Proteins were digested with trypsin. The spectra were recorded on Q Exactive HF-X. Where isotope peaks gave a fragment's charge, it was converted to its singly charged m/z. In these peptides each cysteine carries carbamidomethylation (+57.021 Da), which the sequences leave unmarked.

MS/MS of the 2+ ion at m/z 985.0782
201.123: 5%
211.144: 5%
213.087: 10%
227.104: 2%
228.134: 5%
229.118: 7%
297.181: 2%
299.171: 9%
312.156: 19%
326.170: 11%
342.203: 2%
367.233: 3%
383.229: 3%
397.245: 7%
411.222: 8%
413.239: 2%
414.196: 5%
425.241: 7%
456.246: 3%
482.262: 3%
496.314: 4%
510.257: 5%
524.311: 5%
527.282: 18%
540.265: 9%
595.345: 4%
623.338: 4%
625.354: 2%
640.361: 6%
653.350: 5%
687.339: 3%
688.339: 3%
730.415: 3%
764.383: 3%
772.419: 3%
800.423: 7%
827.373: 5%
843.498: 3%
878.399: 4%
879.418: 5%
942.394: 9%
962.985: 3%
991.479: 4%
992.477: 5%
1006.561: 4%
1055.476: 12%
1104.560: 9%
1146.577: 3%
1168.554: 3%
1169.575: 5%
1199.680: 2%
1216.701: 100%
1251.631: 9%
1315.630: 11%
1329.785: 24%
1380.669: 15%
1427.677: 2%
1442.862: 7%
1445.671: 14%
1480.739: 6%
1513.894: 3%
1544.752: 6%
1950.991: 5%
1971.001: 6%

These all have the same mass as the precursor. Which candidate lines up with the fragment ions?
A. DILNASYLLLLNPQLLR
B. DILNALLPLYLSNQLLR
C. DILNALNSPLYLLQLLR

Select B (DILNALLPLYLSNQLLR). Match counts for b and y ions: 6 for A, 12 for B and 8 for C.

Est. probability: 99%
Annotation:
- a_2+, 201.123
- internal LP, 211.144
- internal LN, 228.134
- b_2+, 229.118
- internal LNA, 299.171
- b_3+, 342.203
- b_4+, 456.246
- b_5-NH3+, 510.257
- b_5+, 527.282
- b_6-NH3+, 623.338
- b_6+, 640.361
- y_6+, 730.415
- y_7+, 843.498
- y_8+, 1006.561
- y_10-NH3+, 1199.680
- y_10+, 1216.701
- y_11+, 1329.785
- y_12+, 1442.862
- y_13+, 1513.894